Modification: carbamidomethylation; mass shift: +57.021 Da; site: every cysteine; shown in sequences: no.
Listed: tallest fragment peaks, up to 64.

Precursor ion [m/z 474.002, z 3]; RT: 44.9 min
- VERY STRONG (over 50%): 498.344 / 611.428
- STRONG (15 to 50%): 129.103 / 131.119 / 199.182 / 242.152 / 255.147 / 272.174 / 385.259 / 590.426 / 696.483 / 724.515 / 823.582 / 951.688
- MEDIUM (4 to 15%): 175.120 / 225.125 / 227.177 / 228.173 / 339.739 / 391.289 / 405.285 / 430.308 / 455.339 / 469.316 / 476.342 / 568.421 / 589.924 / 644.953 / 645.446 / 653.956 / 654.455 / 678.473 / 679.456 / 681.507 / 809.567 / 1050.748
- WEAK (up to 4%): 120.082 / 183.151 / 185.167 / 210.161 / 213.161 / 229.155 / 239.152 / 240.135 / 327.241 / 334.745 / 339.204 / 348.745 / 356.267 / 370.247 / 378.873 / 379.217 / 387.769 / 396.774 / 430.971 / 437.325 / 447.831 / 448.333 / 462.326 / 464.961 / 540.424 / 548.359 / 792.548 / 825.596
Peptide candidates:
* LQKVKVILLLPR [99%]
PTMs: none
Calculated mass: 1418.9701 Da
Explained intensity: 73%
Protein match: Putative methyltransferase NSUN7 (NSUN7, Q8NE18)
Protein positions: 364-375
Protein's organism: Homo sapiens
Observed mass: 1418.984 Da
Marked peaks:
175.120 y1
185.167 int(VI-CO)
199.182 int(IL-CO)
213.161 int(VI)
225.125 b2-NH3
227.177 int(IL)
228.173 int(KV)
242.152 b2
255.147 y2-NH3
272.174 y2
327.241 int(VKV)
339.739 b6-H2O 2+
348.745 b6 2+
356.267 int(KVK)
370.247 b3
385.259 y3
396.774 b7-NH3 2+
405.285 b7 2+
455.339 int(KVKV)
469.316 b4
476.342 y8 2+
498.344 y4
589.924 y10 2+
611.428 y5
645.446 y11-NH3 2+
653.956 y11 2+
678.473 b6-H2O
679.456 b6-NH3
696.483 b6
724.515 y6
792.548 b7-NH3
809.567 b7
823.582 y7
1050.748 y9

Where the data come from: The sample originates from Homo sapiens. The protease here was trypsin. The technique used to fragment the peptides was HCD.